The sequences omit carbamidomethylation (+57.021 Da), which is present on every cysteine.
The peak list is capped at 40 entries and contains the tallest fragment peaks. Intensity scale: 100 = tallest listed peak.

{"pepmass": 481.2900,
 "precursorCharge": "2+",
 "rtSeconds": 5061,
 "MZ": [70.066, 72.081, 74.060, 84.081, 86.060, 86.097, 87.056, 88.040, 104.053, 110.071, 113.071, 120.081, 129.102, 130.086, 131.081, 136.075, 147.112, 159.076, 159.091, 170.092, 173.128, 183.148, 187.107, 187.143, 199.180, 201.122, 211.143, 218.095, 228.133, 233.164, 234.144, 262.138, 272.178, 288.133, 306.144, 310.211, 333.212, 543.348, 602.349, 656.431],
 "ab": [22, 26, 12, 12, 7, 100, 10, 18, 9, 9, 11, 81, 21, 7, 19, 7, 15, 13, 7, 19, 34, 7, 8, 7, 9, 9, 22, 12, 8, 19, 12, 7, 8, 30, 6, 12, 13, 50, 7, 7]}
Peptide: GTFIPLVSK
Reliability: 99%
Mods: none
Molecular formula: C46H76N10O12
Theoretical neutral mass: 960.5644 Da
Intensity explained: 71%
Cleavages seen: 6 of 8
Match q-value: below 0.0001
Source protein: Coatomer subunit beta' (COPB2, A0A671Z3D3)
Protein positions: 847-855
Species: Sparus aurata
Annotation:
- 70.07: immonium P
- 72.08: immonium V
- 74.06: immonium T
- 84.08: immonium K-NH3
- 86.10: immonium L/I
- 120.08: immonium F
- 129.10: y1-H2O+
- 130.09: y1-NH3+
- 131.08: a2+
- 147.11: y1+
- 159.08: b2+
- 183.15: int(IP-CO)
- 187.11: int(VS)
- 211.14: int(IP)
- 234.14: y2+
- 272.18: y5++
- 288.13: b3-H2O+
- 306.14: b3+
- 310.21: int(PLV)
- 333.21: y3+
- 543.35: y5+
- 656.43: y6+

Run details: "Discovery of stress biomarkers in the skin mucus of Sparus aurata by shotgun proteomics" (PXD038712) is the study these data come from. The biological material was derived from Sparus aurata. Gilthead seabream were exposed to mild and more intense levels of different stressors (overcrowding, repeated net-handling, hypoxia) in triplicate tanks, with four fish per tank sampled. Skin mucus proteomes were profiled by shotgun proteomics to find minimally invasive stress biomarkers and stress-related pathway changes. The sample: material: skin mucus; treatment: hypoxia. Enzyme used for proteolysis: trypsin. Instrument | Q Exactive.